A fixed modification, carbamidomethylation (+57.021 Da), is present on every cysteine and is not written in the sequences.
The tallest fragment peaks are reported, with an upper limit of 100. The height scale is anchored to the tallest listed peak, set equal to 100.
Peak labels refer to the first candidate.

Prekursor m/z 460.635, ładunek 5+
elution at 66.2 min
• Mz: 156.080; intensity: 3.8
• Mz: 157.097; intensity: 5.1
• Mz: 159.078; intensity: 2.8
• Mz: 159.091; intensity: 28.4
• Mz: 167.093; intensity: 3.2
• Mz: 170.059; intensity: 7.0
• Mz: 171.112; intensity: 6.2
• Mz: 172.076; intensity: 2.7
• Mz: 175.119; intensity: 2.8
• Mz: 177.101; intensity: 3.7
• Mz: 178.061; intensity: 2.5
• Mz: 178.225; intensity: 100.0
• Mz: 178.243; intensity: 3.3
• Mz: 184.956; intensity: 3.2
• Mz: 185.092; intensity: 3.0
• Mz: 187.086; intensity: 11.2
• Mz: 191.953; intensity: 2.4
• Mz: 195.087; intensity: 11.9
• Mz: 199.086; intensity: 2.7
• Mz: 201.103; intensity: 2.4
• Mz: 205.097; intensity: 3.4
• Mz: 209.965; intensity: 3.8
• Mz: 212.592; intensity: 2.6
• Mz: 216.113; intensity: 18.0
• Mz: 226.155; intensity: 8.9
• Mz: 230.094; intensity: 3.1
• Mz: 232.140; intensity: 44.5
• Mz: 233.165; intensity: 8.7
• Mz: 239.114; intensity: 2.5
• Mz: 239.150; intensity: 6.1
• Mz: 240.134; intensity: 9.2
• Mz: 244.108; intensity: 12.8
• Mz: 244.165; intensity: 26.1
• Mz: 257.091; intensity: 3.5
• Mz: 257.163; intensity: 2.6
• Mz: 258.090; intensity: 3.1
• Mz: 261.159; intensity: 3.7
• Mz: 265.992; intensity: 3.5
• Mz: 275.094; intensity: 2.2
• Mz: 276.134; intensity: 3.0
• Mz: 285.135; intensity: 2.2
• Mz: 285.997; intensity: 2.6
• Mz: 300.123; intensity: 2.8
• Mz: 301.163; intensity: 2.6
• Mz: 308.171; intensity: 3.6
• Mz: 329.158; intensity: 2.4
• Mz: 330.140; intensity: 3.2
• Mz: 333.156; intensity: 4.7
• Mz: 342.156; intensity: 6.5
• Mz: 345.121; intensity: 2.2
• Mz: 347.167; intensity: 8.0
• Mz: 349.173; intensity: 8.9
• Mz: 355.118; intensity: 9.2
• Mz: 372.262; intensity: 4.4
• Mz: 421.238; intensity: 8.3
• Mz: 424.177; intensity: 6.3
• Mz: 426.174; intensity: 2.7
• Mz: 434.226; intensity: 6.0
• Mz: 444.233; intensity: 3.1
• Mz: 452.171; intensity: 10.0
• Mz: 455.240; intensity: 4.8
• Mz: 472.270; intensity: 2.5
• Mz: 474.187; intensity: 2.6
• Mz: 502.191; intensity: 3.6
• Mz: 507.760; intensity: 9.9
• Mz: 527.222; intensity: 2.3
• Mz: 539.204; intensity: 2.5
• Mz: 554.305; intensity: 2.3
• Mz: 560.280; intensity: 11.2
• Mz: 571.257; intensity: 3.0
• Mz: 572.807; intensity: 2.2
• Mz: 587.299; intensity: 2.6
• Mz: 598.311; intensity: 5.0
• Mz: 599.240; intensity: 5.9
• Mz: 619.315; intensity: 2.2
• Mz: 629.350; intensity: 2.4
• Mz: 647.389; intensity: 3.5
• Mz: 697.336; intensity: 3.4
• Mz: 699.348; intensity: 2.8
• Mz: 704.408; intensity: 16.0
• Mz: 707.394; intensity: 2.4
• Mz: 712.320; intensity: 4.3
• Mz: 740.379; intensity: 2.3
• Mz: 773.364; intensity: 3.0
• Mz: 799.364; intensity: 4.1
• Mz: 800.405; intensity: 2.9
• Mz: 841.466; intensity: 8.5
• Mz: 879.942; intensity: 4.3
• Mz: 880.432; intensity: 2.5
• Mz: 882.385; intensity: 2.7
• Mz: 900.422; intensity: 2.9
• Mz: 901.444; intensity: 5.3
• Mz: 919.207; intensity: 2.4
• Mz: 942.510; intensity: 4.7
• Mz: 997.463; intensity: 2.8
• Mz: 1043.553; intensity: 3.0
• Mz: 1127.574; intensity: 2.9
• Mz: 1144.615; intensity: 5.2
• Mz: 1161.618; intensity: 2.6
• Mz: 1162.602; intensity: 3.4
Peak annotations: 244.165 = y2 +PK, 372.262 = y3 +K, 647.389 = y5 +FQ, 704.408 = y6 +G, 841.466 = y7 +H, 421.238 = y7++, 942.510 = y8 +T, 1043.553 = y9 +T, 1144.615 = y10 +T, 572.807 = y10++, 629.350 = y11++ +L, 879.942 = y15++, 619.315 = y16+++ +P, 171.112 = b2 +LG, 900.422 = b16++, 226.155 = y2-H2O, 1127.574 = y10-NH3, 333.156 = internal GFQ, 342.156 = internal GHF, 345.121 = internal SPC, 355.118 = internal CGH, 452.171 = internal PCGH, 455.240 = internal GHFL, 599.240 = internal PCGHF, 712.320 = internal PCGHFL, 159.091 = immonium W
Peptide candidates:
* LGWSPCGHFLTTTHGFQKPK, confident
Molecular formula: C106H155N29O27S
Calculated mass: 2298.1368 Da
Matched intensity: 29%
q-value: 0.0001
Precursor neutral mass: 2298.139 Da

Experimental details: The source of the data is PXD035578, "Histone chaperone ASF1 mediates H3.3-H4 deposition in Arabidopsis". The origin of the sample is Arabidopsis thaliana. Co-immunoprecipitation of epitope-tagged ASF1 from young inflorescences; urea digestion with Lys-C and trypsin; C18 desalting; 140 min nano-LC gradient on an in-house ReproSil C18 column; Orbitrap Fusion/Lumos MS/MS. Sample conditions: strain: Col-0; method: IP-MS, 140 min gradient, Orbitrap. Digested with trypsin. Which fragmentation method? HCD.